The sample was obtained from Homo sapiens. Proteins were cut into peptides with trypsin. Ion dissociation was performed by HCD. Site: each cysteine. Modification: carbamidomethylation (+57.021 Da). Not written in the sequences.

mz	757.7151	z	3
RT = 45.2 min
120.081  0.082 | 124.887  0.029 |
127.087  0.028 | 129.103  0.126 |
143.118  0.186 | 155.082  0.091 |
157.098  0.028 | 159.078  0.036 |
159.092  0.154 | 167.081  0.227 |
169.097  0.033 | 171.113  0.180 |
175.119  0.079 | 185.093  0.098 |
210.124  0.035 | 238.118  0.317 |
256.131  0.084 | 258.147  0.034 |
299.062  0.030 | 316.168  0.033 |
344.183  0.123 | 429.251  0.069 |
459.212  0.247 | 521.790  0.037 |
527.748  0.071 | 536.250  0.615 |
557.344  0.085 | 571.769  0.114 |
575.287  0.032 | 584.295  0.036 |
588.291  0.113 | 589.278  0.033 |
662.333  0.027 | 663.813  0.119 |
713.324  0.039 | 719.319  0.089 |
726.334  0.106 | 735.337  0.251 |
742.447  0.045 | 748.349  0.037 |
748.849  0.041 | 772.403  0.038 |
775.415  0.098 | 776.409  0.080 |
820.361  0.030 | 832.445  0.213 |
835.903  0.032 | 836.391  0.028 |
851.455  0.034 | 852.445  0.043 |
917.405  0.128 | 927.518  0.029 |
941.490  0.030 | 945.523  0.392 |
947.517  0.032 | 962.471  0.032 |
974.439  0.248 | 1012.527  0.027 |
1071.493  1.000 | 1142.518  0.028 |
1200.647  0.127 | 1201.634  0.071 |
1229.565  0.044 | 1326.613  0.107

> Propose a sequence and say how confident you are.
AVSMKPAFLPSAPGPTMSYYR, very high, 99%

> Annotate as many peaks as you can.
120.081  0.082 imm F | 124.887  0.029 n/a |
127.087  0.028 int. PG-CO | 129.103  0.126 n/a |
143.118  0.186 a2 | 155.082  0.091 int. PG |
157.098  0.028 int. PS-CO | 159.078  0.036 int. SA |
159.092  0.154 n/a | 167.081  0.227 int. PS-H2O |
169.097  0.033 int. PA | 171.113  0.180 b2 |
175.119  0.079 y1 | 185.093  0.098 int. PS |
210.124  0.035 n/a | 238.118  0.317 int. PSA-H2O |
256.131  0.084 int. PSA | 258.147  0.034 b3 |
299.062  0.030 n/a | 316.168  0.033 int. PAF |
344.183  0.123 n/a | 429.251  0.069 int. PAFL |
459.212  0.247 y7 2+ | 521.790  0.037 b10 2+ |
527.748  0.071 n/a | 536.250  0.615 y9 2+ |
557.344  0.085 n/a | 571.769  0.114 y10 2+ |
575.287  0.032 n/a | 584.295  0.036 n/a |
588.291  0.113 n/a | 589.278  0.033 n/a |
662.333  0.027 n/a | 663.813  0.119 y12 2+ |
713.324  0.039 n/a | 719.319  0.089 y5 |
726.334  0.106 n/a | 735.337  0.251 n/a |
742.447  0.045 n/a | 748.349  0.037 n/a |
748.849  0.041 n/a | 772.403  0.038 n/a |
775.415  0.098 n/a | 776.409  0.080 n/a |
820.361  0.030 y6 | 832.445  0.213 b8 |
835.903  0.032 n/a | 836.391  0.028 n/a |
851.455  0.034 n/a | 852.445  0.043 n/a |
917.405  0.128 n/a | 927.518  0.029 b9-H2O |
941.490  0.030 n/a | 945.523  0.392 b9 |
947.517  0.032 n/a | 962.471  0.032 n/a |
974.439  0.248 y8 | 1012.527  0.027 n/a |
1071.493  1.000 y9 | 1142.518  0.028 y10 |
1200.647  0.127 b12 | 1201.634  0.071 n/a |
1229.565  0.044 y11 | 1326.613  0.107 y12